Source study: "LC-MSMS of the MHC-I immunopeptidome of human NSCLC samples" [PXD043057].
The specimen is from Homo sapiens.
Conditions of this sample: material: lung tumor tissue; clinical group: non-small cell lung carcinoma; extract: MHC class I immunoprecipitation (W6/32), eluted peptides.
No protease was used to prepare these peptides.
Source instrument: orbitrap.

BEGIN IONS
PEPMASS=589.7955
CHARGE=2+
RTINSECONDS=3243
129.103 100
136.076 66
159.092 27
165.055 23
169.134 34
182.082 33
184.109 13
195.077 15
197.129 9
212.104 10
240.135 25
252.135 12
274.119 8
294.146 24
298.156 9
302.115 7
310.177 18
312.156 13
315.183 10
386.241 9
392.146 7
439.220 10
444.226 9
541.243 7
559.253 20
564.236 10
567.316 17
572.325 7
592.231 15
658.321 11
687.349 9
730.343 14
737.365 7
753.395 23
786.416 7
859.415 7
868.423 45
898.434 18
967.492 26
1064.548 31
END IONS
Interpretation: NPVDWKEKY [very strong, 99%]
PTMs: none; Formula: C55H79N13O16; Precursor error: -0.3 ppm; Residues the ladder does not order: none
Fragment annotation: 182.082 y1 +Y, 310.177 y2 +K, 439.220 y3 +E, 567.316 y4 +K, 753.395 y5 +W, 868.423 y6 +D, 967.492 y7 +V, 1064.548 y8 +P, 212.104 b2 +NP, 195.077 b2-NH3, 294.146 b3-NH3, 184.109 a2, 169.134 internal PV-CO, 197.129 internal PV, 274.119 internal DW-CO, 302.115 internal DW, 312.156 internal PVD, 315.183 internal WK, 386.241 internal KEK, 444.226 internal WKE, 559.253 internal DWKE, 572.325 internal WKEK, 136.076 Y immonium, 159.092 W immonium